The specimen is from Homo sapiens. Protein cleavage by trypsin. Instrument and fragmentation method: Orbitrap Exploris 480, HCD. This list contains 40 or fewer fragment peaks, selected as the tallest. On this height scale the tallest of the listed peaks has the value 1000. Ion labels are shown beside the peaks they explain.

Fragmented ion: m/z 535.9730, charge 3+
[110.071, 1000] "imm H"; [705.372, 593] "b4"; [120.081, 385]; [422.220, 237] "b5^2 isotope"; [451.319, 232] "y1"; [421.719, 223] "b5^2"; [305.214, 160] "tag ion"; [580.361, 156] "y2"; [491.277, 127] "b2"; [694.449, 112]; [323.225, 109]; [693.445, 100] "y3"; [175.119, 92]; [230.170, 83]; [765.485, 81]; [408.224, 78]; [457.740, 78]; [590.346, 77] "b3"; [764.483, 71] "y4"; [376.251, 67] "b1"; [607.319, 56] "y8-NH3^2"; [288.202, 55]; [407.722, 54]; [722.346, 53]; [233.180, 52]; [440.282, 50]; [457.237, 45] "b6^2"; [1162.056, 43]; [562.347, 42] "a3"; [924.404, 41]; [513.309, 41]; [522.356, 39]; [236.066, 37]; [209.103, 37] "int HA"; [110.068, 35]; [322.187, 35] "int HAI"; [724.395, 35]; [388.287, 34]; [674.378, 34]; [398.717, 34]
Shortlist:
1. (+304.21)-ADVDHAIEK(+304.21) (confidence 0.99)
Modifications: a TMTpro tag on the N-terminus and a TMTpro tag on K9; Chemical formula: C58[13C]14H118N14[15N]4O22; Matched intensity: 66%; Cleavages seen: 8 of 8; Species: Homo sapiens; Neutral mass: 1604.897 Da; Stretches of unproven order: none